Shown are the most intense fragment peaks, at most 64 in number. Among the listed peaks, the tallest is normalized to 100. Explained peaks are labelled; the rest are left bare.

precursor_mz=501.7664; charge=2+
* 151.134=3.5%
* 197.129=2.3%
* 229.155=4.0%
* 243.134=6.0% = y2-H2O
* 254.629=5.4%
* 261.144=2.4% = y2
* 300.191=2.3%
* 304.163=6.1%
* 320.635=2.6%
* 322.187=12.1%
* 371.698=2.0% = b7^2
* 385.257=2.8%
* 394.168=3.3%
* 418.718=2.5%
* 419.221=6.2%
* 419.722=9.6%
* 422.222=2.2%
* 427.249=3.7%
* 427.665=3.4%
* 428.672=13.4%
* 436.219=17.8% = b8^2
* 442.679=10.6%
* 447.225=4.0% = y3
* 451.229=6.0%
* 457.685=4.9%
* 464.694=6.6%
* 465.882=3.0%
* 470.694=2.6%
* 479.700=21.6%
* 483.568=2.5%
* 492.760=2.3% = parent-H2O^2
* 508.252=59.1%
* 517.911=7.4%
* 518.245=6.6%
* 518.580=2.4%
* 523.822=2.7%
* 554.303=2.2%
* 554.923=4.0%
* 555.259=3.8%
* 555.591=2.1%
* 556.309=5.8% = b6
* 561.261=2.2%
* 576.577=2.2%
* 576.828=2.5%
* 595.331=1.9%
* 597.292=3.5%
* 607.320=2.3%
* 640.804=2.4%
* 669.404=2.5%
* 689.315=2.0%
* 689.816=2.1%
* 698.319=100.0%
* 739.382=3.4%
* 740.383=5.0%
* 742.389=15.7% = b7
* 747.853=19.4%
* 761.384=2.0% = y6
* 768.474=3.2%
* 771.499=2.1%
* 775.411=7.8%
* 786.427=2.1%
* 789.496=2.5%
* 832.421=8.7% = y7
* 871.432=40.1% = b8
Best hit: GLAKDAWEI
Probability correct: 98%
Elemental formula: C46H71N11O14; Error: +0.1 ppm; Cleavages seen: 5 of 8; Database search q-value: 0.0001; Residues whose order the peaks leave open: G1-L2, K4-A6

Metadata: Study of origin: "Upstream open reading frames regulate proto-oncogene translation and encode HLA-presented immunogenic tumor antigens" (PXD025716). Species of origin: Homo sapiens. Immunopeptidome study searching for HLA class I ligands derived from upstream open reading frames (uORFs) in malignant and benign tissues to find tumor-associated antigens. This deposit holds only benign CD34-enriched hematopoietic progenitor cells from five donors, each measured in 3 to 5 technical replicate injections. Sample details: material: CD34-enriched hematopoietic progenitor cells from mobilized blood; clinical group: benign (no hematological malignancy); extract: HLA class I peptides (W6/32 immunoaffinity); method: nano-LC-MS/MS, Orbitrap Fusion Lumos, CID, positive. Digestion protocol: none (no protease). Fragmentation type: CID.